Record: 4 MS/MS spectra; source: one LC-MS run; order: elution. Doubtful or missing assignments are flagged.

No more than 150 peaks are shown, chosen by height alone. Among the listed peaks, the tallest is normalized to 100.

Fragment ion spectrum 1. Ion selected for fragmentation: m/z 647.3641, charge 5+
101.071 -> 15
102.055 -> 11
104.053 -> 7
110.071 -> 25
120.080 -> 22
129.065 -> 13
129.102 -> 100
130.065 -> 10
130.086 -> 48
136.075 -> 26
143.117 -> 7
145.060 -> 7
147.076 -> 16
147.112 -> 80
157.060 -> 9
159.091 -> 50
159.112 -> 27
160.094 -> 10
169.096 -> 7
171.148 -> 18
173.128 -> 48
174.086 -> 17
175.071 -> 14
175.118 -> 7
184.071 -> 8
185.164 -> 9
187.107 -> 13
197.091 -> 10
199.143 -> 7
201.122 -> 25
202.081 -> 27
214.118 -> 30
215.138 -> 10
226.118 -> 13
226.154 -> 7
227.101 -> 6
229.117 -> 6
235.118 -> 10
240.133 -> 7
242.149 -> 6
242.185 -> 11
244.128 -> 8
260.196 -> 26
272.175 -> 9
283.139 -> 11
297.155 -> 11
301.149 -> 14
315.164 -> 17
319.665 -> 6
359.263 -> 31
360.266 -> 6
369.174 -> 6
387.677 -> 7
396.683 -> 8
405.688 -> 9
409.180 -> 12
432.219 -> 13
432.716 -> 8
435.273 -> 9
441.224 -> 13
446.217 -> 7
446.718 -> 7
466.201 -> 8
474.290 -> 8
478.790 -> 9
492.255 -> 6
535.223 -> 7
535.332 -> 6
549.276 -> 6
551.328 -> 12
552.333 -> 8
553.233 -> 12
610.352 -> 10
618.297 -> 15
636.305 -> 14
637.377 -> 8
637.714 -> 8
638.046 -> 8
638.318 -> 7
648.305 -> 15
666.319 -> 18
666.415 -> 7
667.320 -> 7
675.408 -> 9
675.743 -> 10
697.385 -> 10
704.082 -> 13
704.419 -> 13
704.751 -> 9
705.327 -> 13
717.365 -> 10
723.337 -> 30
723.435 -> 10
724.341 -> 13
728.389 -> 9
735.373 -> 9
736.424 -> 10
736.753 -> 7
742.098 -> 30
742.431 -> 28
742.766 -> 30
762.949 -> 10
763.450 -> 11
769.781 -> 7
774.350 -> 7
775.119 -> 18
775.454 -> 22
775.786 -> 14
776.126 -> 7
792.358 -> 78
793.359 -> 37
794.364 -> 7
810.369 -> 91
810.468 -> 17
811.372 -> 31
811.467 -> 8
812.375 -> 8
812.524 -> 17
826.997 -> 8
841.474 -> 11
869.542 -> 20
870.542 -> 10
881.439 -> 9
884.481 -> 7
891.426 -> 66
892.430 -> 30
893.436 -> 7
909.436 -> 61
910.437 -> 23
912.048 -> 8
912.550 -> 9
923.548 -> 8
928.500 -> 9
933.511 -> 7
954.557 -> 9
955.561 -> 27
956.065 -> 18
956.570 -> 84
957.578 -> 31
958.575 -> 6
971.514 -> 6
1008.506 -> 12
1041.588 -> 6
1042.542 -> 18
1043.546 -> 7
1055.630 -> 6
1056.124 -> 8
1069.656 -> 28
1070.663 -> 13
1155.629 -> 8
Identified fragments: 110.07 -> H immonium | 129.10 -> y1-H2O | 130.09 -> y1-NH3 | 145.06 -> int. GS | 147.08 -> a2 | 147.11 -> y1 | 157.06 -> b2-H2O | 159.11 -> int. SV-CO | 169.10 -> int. SV-H2O | 171.15 -> int. VV-CO | 173.13 -> int. SL-CO | 174.09 -> int. NS-CO | 175.07 -> b2 | 184.07 -> int. NS-H2O | 187.11 -> int. SV | 199.14 -> int. VV | 201.12 -> int. SL | 202.08 -> int. NS | 214.12 -> int. VN | 226.15 -> int. PK | 229.12 -> int. LD | 235.12 -> int. PH | 242.19 -> y2-H2O | 244.13 -> a3 | 260.20 -> y2 | 283.14 -> int. VNS-H2O | 297.16 -> int. NSL-H2O | 301.15 -> int. VNS | 315.16 -> int. NSL | 359.26 -> y3 | 360.27 -> y3 iso1 | 396.68 -> b9-H2O²⁺ | 405.69 -> b9²⁺ | 409.18 -> b4 | 435.27 -> y8²⁺ | 446.22 -> b10-H2O²⁺ | 446.72 -> b10-H2O²⁺ iso1 | 466.20 -> b5 | 474.29 -> y4 | 478.79 -> y9²⁺ | 492.26 -> int. PHGSL | 535.22 -> b6-H2O | 535.33 -> y10²⁺ | 549.28 -> int. PHGSLG | 553.23 -> b6 | 637.38 -> y18³⁺ | 637.71 -> y18³⁺ iso1 | 638.05 -> y18³⁺ iso2 | 638.32 -> a7 | 666.32 -> b7 | 666.42 -> int. PKIDVL | 667.32 -> b7 iso1 | 704.08 -> y20³⁺ | 704.42 -> y20³⁺ iso1 | 704.75 -> y20³⁺ iso2 | 723.34 -> b8 | 724.34 -> b8 iso1 | 742.10 -> y21³⁺ | 742.43 -> y21³⁺ iso1 | 742.77 -> y21³⁺ iso2 | 762.95 -> y14²⁺ | 763.45 -> y14²⁺ iso1 | 775.12 -> y22³⁺ | 775.45 -> y22³⁺ iso1 | 775.79 -> y22³⁺ iso2 | 776.13 -> y22³⁺ iso3 | 792.36 -> b9-H2O | 793.36 -> b9-H2O iso1 | 794.36 -> b9-H2O iso2 | 810.37 -> b9 | 811.37 -> b9 iso1 | 812.38 -> b9 iso2 | 812.52 -> y7 | 827.00 -> y15²⁺ | 869.54 -> y8 | 870.54 -> y8 iso1 | 881.44 -> a10 | 891.43 -> b10-H2O | 892.43 -> b10-H2O iso1 | 893.44 -> b10-H2O iso2 | 909.44 -> b10 | 910.44 -> b10 iso1 | 912.05 -> y17²⁺ | 912.55 -> y17²⁺ iso1 | 955.56 -> y18²⁺ | 956.07 -> y18²⁺ iso1 | 956.57 -> y9 | 957.58 -> y9 iso1 | 958.58 -> y9 iso2 | 1008.51 -> b11 | 1055.63 -> y20²⁺ | 1056.12 -> y20²⁺ iso1 | 1069.66 -> y10 | 1070.66 -> y10 iso1
Candidate peptides:
1. SSPHGSLGSVVNSLSGLKLDNILSGPKIDVLK isolated at M+1 [leaning, 80%]
2. SSPHGSLGSVVN(+0.98)SLSGLKLDNILSGPKIDVLK [doubtful, 20%]
Deamidation and a 13C precursor both add about 1 Da.
Species: Homo sapiens
Observed mass: 3231.784 Da (M+1 peak)

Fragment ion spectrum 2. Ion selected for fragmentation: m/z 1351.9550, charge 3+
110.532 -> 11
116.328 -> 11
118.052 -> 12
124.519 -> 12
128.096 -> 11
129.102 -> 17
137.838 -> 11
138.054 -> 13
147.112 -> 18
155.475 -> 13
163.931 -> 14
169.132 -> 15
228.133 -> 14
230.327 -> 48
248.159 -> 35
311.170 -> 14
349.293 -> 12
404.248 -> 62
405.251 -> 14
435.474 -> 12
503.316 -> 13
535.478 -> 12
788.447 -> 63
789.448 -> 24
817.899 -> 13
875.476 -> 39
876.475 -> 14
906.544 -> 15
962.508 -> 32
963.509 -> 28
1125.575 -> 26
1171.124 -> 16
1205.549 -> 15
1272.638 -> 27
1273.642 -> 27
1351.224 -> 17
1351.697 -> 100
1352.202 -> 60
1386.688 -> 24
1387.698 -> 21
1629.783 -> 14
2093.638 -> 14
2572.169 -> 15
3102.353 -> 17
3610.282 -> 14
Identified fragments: 129.10 -> y1-H2O | 147.11 -> y1 | 228.13 -> b2 | 248.16 -> y2 | 311.17 -> b3-H2O | 404.25 -> y4 | 405.25 -> y4 iso1 | 503.32 -> y5 | 788.45 -> y8 | 789.45 -> y8 iso1 | 875.48 -> y9 | 876.48 -> y9 iso1 | 962.51 -> y10 | 963.51 -> y10 iso1 | 1125.58 -> y11 | 1272.64 -> y12 | 1273.64 -> y12 iso1 | 1386.69 -> y13 | 1387.70 -> y13 iso1
Candidate peptides:
1. NLTNGLNANMGFQTSGFNMPVNTN(+0.98)QNFYSSPSTVGVTK isolated at M+1 [doubtful, 30%]
2. NLTN(+0.98)GLNANMGFQTSGFNMPVNTNQNFYSSPSTVGVTK isolated at M+1 [doubtful, 25%]
3. NLTNGLNANMGFQTSGFNMPVNTNQNFYSSPSTVGVTK isolated at M+2 [doubtful, 5%]
4. NLTNGLNANMGFQTSGFNMPVNTNQ(+0.98)NFYSSPSTVGVTK isolated at M+1 [doubtful, 5%]
Deamidation and a 13C precursor both add about 1 Da.
Observed mass: 4052.843 Da (M+1 peak)

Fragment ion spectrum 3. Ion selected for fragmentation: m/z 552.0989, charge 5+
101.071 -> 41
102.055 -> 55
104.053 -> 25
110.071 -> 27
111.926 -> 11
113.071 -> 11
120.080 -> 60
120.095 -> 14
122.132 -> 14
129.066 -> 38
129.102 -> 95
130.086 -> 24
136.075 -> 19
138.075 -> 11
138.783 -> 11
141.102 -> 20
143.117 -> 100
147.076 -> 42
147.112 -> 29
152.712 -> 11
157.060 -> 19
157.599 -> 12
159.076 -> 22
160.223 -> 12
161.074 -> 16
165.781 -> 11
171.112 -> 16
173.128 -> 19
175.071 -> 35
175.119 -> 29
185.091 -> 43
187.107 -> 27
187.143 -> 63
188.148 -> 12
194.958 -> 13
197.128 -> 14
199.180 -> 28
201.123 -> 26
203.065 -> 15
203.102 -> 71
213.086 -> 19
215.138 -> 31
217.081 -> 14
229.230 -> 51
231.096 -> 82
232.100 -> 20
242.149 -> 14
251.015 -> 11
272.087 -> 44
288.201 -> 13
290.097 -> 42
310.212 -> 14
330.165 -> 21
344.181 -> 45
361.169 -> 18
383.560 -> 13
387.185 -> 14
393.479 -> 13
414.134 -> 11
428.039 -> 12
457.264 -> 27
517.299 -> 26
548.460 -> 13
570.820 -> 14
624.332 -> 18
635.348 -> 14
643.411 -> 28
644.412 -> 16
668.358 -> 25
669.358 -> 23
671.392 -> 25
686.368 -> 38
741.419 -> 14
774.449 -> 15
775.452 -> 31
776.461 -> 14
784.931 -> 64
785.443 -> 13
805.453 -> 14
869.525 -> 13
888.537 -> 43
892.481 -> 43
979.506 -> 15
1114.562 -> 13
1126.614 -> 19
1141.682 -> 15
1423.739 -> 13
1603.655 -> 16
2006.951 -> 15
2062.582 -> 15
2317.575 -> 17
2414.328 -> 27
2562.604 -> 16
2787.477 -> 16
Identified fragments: 101.07 -> Q immonium | 102.06 -> E immonium | 110.07 -> H immonium | 129.10 -> y1-H2O | 130.09 -> y1-NH3 | 147.11 -> y1 | 203.10 -> a2 | 213.09 -> b2-H2O | 231.10 -> b2 | 232.10 -> b2 iso1 | 272.09 -> int. SSD-H2O | 290.10 -> int. SSD | 330.17 -> int. SEL | 344.18 -> b3 | 387.19 -> y3-NH3 | 457.26 -> b4 | 517.30 -> y4 | 668.36 -> b6-H2O | 669.36 -> b6-H2O iso1 | 686.37 -> b6 | 741.42 -> y12²⁺ | 784.93 -> y13²⁺ | 785.44 -> y13²⁺ iso1 | 1126.61 -> y9
Candidate peptides:
1. TELLQTLSSDVSELLKDKTHLQEK isolated at M+1 [fairly confident, 90%]
Formula: C119H203N31O43
Calculated monoisotopic mass: 2754.4651 Da
Species: Homo sapiens
Observed mass: 2755.458 Da (M+1 peak)

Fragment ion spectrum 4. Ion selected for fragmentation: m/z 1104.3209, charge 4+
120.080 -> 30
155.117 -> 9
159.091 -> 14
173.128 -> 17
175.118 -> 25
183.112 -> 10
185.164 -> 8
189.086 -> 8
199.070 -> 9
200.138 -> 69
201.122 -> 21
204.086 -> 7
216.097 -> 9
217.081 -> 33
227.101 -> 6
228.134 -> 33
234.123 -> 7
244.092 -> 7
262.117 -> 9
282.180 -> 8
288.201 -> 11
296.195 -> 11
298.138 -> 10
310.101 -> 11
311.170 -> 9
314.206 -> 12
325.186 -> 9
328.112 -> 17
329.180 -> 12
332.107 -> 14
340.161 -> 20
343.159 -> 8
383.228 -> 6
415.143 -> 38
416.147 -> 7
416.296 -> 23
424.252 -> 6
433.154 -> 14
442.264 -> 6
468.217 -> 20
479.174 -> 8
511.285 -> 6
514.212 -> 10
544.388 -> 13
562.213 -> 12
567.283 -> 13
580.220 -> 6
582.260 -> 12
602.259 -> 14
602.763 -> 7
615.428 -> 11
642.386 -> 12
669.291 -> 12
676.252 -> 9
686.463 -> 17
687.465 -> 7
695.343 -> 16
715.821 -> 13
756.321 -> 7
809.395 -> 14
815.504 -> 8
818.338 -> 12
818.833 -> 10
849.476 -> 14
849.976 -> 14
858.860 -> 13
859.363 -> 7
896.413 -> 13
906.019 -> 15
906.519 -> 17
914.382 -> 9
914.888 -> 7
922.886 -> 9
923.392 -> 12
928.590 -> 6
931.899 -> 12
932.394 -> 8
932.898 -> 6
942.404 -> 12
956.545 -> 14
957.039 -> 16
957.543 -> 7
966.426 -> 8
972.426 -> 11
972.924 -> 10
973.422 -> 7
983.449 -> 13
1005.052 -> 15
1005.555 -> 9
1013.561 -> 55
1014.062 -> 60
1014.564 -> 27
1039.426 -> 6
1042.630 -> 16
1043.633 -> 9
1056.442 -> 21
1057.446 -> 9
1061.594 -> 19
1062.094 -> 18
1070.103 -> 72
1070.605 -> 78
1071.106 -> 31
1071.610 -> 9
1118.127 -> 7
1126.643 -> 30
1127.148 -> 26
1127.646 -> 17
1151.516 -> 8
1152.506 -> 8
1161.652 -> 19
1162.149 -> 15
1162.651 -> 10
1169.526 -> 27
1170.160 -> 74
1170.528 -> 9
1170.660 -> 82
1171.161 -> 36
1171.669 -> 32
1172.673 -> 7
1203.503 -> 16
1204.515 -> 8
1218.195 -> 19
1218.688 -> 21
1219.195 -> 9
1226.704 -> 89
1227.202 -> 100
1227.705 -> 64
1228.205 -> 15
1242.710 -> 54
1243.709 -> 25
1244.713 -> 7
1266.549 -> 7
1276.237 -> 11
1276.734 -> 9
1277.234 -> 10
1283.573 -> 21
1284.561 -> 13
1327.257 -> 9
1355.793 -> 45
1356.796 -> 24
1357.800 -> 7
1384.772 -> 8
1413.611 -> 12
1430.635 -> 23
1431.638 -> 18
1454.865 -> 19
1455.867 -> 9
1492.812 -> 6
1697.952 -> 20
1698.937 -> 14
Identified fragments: 120.08 -> F immonium | 159.09 -> W immonium | 173.13 -> int. TV-CO | 175.12 -> y1 | 183.11 -> int. TV-H2O | 189.09 -> int. SE-CO | 199.07 -> int. SE-H2O | 200.14 -> a2 | 201.12 -> int. TV | 216.10 -> int. NT | 217.08 -> int. SE | 228.13 -> b2 | 234.12 -> int. NF-CO | 244.09 -> int. NE | 262.12 -> int. NF | 288.20 -> y2 | 296.20 -> int. TVI-H2O | 311.17 -> int. LNT-H2O | 314.21 -> int. TVI | 325.19 -> b3 | 329.18 -> int. LNT | 332.11 -> int. SED | 340.16 -> int. PGGQ | 343.16 -> int. NEV | 416.30 -> y3 | 433.15 -> int. SEDT | 442.26 -> int. ILNT | 468.22 -> int. PGGQQ | 479.17 -> int. FSED | 544.39 -> y4 | 567.28 -> b6 | 582.26 -> int. PGGQQN | 615.43 -> y5 | 686.46 -> y6 | 687.47 -> y6 iso1 | 695.34 -> b7 | 815.50 -> y7 | 849.48 -> y15²⁺ | 849.98 -> y15²⁺ iso1 | 896.41 -> b9 | 906.02 -> y16²⁺ | 906.52 -> y16²⁺ iso1 | 928.59 -> y8 | 956.55 -> y17²⁺ | 957.04 -> y17²⁺ iso1 | 957.54 -> y17²⁺ iso2 | 966.43 -> b10-NH3 | 983.45 -> b10 | 1005.05 -> y18-NH3²⁺ | 1005.56 -> y18-NH3²⁺ iso1 | 1013.56 -> y18²⁺ | 1014.06 -> y18²⁺ iso1 | 1014.56 -> y18²⁺ iso2 | 1042.63 -> y9 | 1043.63 -> y9 iso1 | 1061.59 -> y19-NH3²⁺ | 1062.09 -> y19-NH3²⁺ iso1 | 1070.10 -> y19²⁺ | 1070.61 -> y19²⁺ iso1 | 1071.11 -> y19²⁺ iso2 | 1071.61 -> y19²⁺ iso3 | 1118.13 -> y20-NH3²⁺ | 1126.64 -> y20²⁺ | 1127.15 -> y20²⁺ iso1 | 1127.65 -> y20²⁺ iso2 | 1151.52 -> b11-H2O | 1152.51 -> b11-NH3 | 1161.65 -> y21-NH3²⁺ | 1162.15 -> y21-NH3²⁺ iso1 | 1162.65 -> y21-NH3²⁺ iso2 | 1169.53 -> b11 | 1170.16 -> y21²⁺ | 1170.53 -> b11 iso1 | 1170.66 -> y21²⁺ iso1 | 1171.16 -> y21²⁺ iso2 | 1171.67 -> y21²⁺ iso3 | 1218.20 -> y22-NH3²⁺ | 1218.69 -> y22-NH3²⁺ iso1 | 1219.20 -> y22-NH3²⁺ iso2 | 1226.70 -> y22²⁺ | 1227.20 -> y22²⁺ iso1 | 1227.71 -> y22²⁺ iso2 | 1228.21 -> y22²⁺ iso3 | 1242.71 -> y11 | 1243.71 -> y11 iso1 | 1244.71 -> y11 iso2 | 1266.55 -> b12-NH3 | 1276.24 -> y23²⁺ | 1276.73 -> y23²⁺ iso1 | 1277.23 -> y23²⁺ iso2 | 1283.57 -> b12 | 1284.56 -> b12 iso1 | 1355.79 -> y12 | 1356.80 -> y12 iso1 | 1357.80 -> y12 iso2 | 1413.61 -> b13-NH3 | 1430.64 -> b13 | 1431.64 -> b13 iso1 | 1454.87 -> y13 | 1455.87 -> y13 iso1 | 1697.95 -> y15 | 1698.94 -> y15 iso1
Candidate peptides:
1. NLPGGQQNSSWNFSEDTVISILNTINEVIAENLEAAKKLR isolated at M+1 [confident, 98%]
Formula: C192H310N54O65
Calculated monoisotopic mass: 4412.2612 Da
Species: Homo sapiens
Observed mass: 4413.254 Da (M+1 peak)

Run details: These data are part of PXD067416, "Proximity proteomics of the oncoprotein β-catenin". Sample from Homo sapiens. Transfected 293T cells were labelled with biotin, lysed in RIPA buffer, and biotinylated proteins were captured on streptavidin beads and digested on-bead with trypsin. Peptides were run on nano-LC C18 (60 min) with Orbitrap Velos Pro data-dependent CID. The sample: strain: HEK293T; material: cells, streptavidin pull-down of biotinylated proteins; treatment: biotin; dose: 500 µM biotin; time: 3 h biotin labelling; medium: DMEM with 10% fetal bovine serum. Peptides were generated by digestion with trypsin. Recorded with HCD fragmentation (instrument: LTQ Orbitrap Velos).